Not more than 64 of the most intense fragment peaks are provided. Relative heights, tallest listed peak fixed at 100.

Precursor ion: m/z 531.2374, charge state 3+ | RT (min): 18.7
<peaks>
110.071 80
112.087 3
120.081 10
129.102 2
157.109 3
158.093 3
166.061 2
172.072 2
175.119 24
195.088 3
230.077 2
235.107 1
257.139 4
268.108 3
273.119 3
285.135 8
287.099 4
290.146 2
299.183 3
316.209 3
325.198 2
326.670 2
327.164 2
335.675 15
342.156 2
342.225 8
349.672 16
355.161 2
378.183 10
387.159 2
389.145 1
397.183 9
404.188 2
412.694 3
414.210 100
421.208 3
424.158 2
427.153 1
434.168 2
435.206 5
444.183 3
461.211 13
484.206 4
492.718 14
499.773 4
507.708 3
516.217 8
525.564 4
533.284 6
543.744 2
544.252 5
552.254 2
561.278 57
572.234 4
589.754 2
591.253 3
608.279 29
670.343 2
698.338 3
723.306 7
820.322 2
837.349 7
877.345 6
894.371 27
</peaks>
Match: RAADFHGNDFGNDR
Confidence in the match: firm
PTMs: none
Chemical formula: C66H94N24O23
Precursor error: -1.3 ppm
Bond coverage: 11 of 13
Precursor neutral mass: 1590.690 Da
Residues the ladder does not order: R1-A3
Peak assignments:
110.071 → immonium H
112.087 → immonium R-NH3
120.081 → immonium F
157.109 → y(1)-H2O
158.093 → y(1)-NH3
172.072 → int(GN)
175.119 → y(1)
195.088 → int(HG)
230.077 → int(ND)
257.139 → int(FH-CO)
273.119 → y(2)-NH3
285.135 → int(FH)
287.099 → int(GND)
290.146 → y(2)
299.183 → b(3)
342.156 → int(FHG)
349.672 → b(6)²⁺
378.183 → b(7)²⁺
387.159 → y(3)-NH3
397.183 → b(4)-NH3
404.188 → y(3)
414.210 → b(4)
424.158 → int(HGND)
434.168 → int(GNDF)
435.206 → b(8)²⁺
444.183 → y(4)-NH3
461.211 → y(4)
484.206 → b(9)-NH3²⁺
492.718 → b(9)²⁺
507.708 → y(9)-NH3²⁺
516.217 → y(9)²⁺
525.564 → p-NH3³⁺
533.284 → a(5)
544.252 → b(5)-NH3
561.278 → b(5)
589.754 → y(10)²⁺
591.253 → y(5)-NH3
608.279 → y(5)
670.343 → a(6)
698.338 → b(6)
723.306 → y(6)
820.322 → y(7)-NH3
837.349 → y(7)
877.345 → y(8)-NH3
894.371 → y(8)

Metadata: Sample conditions: run type: standard. Fragmentation was done with HCD. Origin: chemical peptide synthesis.